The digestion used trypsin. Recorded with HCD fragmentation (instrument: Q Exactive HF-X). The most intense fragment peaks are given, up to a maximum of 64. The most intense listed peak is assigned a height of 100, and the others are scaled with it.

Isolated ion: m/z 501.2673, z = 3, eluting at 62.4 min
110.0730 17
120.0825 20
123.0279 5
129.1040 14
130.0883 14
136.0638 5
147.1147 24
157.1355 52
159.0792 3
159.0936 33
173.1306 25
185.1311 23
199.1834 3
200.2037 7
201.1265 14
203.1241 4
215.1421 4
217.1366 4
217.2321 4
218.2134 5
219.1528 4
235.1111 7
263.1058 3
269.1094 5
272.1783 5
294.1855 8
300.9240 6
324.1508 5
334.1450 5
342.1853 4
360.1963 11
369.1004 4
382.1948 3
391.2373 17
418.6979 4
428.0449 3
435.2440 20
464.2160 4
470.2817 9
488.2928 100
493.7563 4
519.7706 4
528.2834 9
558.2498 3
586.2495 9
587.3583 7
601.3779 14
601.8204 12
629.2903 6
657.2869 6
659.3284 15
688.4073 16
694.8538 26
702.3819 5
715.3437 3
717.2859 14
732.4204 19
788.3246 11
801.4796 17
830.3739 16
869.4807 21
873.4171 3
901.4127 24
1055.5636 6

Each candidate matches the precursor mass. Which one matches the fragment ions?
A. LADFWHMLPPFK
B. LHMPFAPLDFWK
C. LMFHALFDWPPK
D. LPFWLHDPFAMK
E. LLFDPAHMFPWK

Select A (LADFWHMLPPFK). How many b and y ions match? 15 for A, 3 for B, 2 for C, 2 for D and 2 for E.

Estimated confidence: 99%
Ions assigned:
ion	m/z
imm(H)	110.0730
imm(F)	120.0825
y(1)-H2O	129.1040
y(1)-NH3	130.0883
y(1)	147.1147
a(2)	157.1355
imm(W)	159.0936
b(2)	185.1311
DF-CO internal	235.1111
DF internal	263.1058
HM internal	269.1094
y(2)	294.1855
WH internal	324.1508
ADF internal	334.1450
PPF internal	342.1853
HML internal	382.1948
y(3)	391.2373
y(7)^2	435.2440
y(4)-H2O	470.2817
y(4)	488.2928
y(8)-NH3^2	519.7706
y(8)^2	528.2834
DFWH internal	586.2495
y(5)	601.3779
y(9)^2	601.8204
y(10)^2	659.3284
y(11)^2	694.8538
y(6)	732.4204
y(7)	869.4807
a(7)	873.4171
b(7)	901.4127
y(8)	1055.5636